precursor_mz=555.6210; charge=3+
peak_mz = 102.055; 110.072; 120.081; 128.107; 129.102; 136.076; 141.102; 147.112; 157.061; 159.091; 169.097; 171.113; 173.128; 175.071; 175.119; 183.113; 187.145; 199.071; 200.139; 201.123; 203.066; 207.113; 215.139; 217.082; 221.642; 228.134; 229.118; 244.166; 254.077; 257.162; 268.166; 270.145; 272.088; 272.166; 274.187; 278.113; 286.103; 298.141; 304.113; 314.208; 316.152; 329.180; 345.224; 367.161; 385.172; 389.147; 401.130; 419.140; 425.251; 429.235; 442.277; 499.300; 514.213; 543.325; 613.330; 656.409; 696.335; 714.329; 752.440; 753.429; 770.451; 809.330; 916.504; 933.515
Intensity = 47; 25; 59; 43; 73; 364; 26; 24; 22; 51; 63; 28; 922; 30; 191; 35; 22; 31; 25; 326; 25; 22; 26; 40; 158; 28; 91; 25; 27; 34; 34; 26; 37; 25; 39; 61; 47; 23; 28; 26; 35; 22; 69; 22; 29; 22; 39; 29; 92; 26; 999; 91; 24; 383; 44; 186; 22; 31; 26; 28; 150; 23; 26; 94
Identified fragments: 175.119 (y1); 274.187 (y2); 345.224 (y3); 442.277 (y4); 221.642 (y4^2+); 543.325 (y5); 272.166 (y5^2+); 656.409 (y6); 770.451 (y7); 933.515 (y8); 201.123 (b2); 314.208 (b3); 429.235 (b4); 257.162 (y2-17); 425.251 (y4-17); 752.440 (y7-18); 753.429 (y7-17); 183.113 (b2-18); 714.329 (b7-18); 173.128 (a2); 141.102 (int. PA-28); 157.061 (int. SS-18); 169.097 (int. PA); 171.113 (int. AV); 175.071 (int. SS); 187.145 (int. LT-28); 199.071 (int. SE-18); 200.139 (int. NL-28); 203.066 (int. DS); 215.139 (int. LT); 217.082 (int. SE); 228.134 (int. NL); 229.118 (int. LD); 268.166 (int. PAV); 270.145 (int. TPA); 278.113 (int. YN); 286.103 (int. SSE-18); 298.141 (int. LDS-18); 304.113 (int. SSE); 316.152 (int. LDS); 329.180 (int. NLT); 419.140 (int. DSSE); 102.055 (immonium E); 136.076 (immonium Y)
Likeliest peptide: SILDSSEYNLTPAVR
Match confidence: 0.99
Chemical formula: C72H117N19O26 | Monoisotopic mass: 1663.8417 Da | Mass error: -0.3 ppm | Share of listed intensity explained: 87% | Residues the ladder does not order: S1-I2, S5-E7

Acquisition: Sample: Drosophila melanogaster. Enzyme used for proteolysis: trypsin. How were the spectra acquired? On Q Exactive, using HCD.